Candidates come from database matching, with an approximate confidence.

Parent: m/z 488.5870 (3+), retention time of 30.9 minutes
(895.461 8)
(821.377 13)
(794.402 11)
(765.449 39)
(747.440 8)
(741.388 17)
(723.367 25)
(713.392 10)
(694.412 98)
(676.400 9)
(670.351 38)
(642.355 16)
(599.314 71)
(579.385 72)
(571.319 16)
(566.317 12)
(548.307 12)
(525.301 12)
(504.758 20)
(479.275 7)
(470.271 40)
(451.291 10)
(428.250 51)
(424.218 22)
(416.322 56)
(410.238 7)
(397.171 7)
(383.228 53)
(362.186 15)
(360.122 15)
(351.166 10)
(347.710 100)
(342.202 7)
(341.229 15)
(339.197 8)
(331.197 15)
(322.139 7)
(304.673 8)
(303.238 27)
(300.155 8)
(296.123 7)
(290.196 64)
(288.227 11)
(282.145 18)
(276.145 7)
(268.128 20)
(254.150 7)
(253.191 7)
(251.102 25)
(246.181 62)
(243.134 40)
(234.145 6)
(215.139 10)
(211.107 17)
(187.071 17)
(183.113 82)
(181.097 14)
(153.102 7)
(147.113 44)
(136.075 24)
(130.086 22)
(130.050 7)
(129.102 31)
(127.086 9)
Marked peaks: y_1 +K (147.113) | y_2 +S (234.145) | y_3 +P (331.197) | y_4 +P (428.250) | y_5 +P (525.301) | y_6 2+ +T[Dehydrated] (304.673) | y_7 +D (723.367) | y_7 2+ (362.186) | y_8 +A (794.402) | b_3 +RAL (341.229) | b_4 +E (470.271) | b_5 +E (599.314) | b_6 +A (670.351) | b_7 +A (741.388) | y_1-H2O (129.102) | y_1-NH3 (130.086) | y_4-H2O (410.238) | y_5-H2O 2+ (254.150) | y_9-H2O 2+ (424.218) | a_5 (571.319) | a_6 (642.355) | a_7 (713.392) | PPS internal (282.145) | DT[Dehydrated]P internal (296.123)
Assignment: RALEEAADT[Dehydrated]PPPSK
Posterior probability: 0.55
Not ruled out: RALEEAAD[Dehydrated]TPPPSK, 0.30

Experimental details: Biological source: Marchantia polymorpha. Cleavage enzyme: trypsin. Measured on Orbitrap Exploris 480 (HCD).